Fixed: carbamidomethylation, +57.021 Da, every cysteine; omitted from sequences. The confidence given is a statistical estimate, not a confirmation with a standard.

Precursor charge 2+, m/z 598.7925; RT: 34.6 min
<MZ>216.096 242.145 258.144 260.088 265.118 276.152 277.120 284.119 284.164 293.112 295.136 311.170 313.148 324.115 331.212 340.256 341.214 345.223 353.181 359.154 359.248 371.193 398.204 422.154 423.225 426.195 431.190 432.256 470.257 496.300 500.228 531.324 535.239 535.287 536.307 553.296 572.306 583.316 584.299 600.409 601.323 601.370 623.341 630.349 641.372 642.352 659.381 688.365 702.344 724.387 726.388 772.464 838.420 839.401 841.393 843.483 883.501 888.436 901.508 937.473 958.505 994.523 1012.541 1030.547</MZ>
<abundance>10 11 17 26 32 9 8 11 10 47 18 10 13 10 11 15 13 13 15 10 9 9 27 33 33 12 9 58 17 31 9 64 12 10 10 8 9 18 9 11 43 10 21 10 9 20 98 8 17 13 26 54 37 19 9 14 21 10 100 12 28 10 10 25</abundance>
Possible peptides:
1. SDGVNTSLFEK | 90%
Modified residues: none; Error: -1.4 ppm; Explained intensity: 14%; Bonds covered: 8 of 10; Measured neutral mass: 1195.570 Da; Order not fixed by the main ion series: S1-D2, E10-K11
Fragment matches: 838.42 -> y7; 423.23 -> y3; 260.09 -> b3; 623.34 -> y5; 258.14 -> y2-H2O; 724.39 -> y6; 359.15 -> b4; 994.52 -> y9; 536.31 -> y4; 276.15 -> y2
Probable second peptide in the scan: YEELQVTVGR (2+), giving 293.11 -> b2; 422.15 -> b3; 432.26 -> y4; 531.32 -> y5; 535.24 -> b4; 659.38 -> y6; 772.46 -> y7; 901.51 -> y8; 1030.55 -> y9

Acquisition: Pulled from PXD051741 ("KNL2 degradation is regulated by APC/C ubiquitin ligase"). Sample source (organism): Arabidopsis thaliana. Experimental condition: extract: IgG bead affinity purification, in-gel tryptic digest. Protease for the digest: trypsin. Mass spectrometer used: maXis.